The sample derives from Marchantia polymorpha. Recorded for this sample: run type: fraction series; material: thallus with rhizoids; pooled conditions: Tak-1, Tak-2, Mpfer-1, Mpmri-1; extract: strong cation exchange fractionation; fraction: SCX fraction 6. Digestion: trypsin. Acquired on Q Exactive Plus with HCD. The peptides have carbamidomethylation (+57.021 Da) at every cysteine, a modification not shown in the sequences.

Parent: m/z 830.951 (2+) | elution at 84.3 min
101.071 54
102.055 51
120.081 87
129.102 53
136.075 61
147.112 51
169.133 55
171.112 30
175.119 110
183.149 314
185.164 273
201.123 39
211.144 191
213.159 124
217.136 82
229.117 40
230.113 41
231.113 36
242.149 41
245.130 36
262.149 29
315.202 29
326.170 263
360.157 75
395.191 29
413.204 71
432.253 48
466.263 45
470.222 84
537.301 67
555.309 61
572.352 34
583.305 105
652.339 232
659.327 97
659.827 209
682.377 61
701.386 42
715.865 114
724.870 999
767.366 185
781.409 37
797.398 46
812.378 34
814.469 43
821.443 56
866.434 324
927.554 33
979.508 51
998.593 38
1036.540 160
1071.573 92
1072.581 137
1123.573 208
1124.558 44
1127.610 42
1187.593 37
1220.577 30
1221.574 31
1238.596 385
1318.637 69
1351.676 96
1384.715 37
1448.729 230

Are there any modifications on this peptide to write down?
No reportable modification.

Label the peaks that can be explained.
175.12,y1 +R
262.15,y2 +S
432.25,y4 +GL
652.34,y6 +GY
767.37,y7 +D
866.43,y8 +V
979.51,y9 +I
1036.54,y10 +G
1123.57,y11 +S
1238.60,y12 +D
1351.68,y13 +L
1448.73,y14 +P
724.87,y14(2+)
781.41,y15(2+) +I
213.16,b2 +VI
682.38,b7
1220.58,y12-H2O
1221.57,y12-NH3
715.87,y14-H2O(2+)
185.16,a2
171.11,int. GI
183.15,int. IP-CO
201.12,int. LS
211.14,int. IP
229.12,int. LD
326.17,int. PLD
413.20,int. PLDS
470.22,int. PLDSG
583.31,int. PLDSGI
136.08,imm(Y)

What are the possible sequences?
VIPLDSGIVDGYGLSR
ID confidence: high
Could also be: none found

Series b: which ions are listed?
b2 and b7.

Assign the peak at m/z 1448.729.
m/z 1448.729 is y14: the last 14 residues (PLDSGIVDGYGLSR), charge 1+.

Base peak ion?
The annotation at m/z 724.870 is y14(2+), which stands for the last 14 residues (PLDSGIVDGYGLSR), charge 2+.

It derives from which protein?
Class III HD-Zip protein (AXG93_2899s1140, A0A176VDL7), residues 644 to 659; the same sequence is also encoded elsewhere (other genes: 1).